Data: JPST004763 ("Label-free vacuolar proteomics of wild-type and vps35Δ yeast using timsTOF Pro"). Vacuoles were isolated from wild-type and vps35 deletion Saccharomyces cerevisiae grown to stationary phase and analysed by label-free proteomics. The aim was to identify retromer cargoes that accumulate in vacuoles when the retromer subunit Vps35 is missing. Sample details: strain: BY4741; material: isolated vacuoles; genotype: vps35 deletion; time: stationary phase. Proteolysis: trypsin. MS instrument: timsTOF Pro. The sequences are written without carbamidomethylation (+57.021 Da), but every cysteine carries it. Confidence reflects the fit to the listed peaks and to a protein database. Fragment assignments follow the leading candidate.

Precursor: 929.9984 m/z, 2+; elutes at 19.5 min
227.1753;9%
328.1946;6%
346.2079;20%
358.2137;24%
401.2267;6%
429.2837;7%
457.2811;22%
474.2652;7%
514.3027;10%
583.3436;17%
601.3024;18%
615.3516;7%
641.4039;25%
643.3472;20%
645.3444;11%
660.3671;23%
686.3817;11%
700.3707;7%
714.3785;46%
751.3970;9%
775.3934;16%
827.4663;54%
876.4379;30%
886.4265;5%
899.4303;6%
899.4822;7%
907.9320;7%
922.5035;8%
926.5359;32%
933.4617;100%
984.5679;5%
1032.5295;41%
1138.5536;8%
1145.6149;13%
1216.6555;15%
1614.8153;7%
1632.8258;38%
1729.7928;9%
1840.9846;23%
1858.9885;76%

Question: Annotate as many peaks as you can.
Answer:
b2 227.1753
y3-H2O 328.1946
y3 346.2079
b3 358.2137
b4 457.2811
y4 474.2652
b5 514.3027
a6 615.3516
b6 643.3472
y6 660.3671
b7 714.3785
y15^2+ 751.3970
y7 775.3934
b8 827.4663
y8 876.4379
b9 926.5359
y9 933.4617
y10 1032.5295
y11 1145.6149
y12 1216.6555
y16-H2O 1614.8153
y16 1632.8258
precursor 1858.9885

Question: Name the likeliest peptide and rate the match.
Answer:
- IIMVGEALVGTDSVQQAK | 99%

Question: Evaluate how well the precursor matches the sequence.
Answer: The mass error is -2.6 ppm, as the calculated m/z is 930.0008.

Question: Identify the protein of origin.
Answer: Signal recognition particle receptor subunit alpha homolog (SRP101, P32916), residues 537 to 554.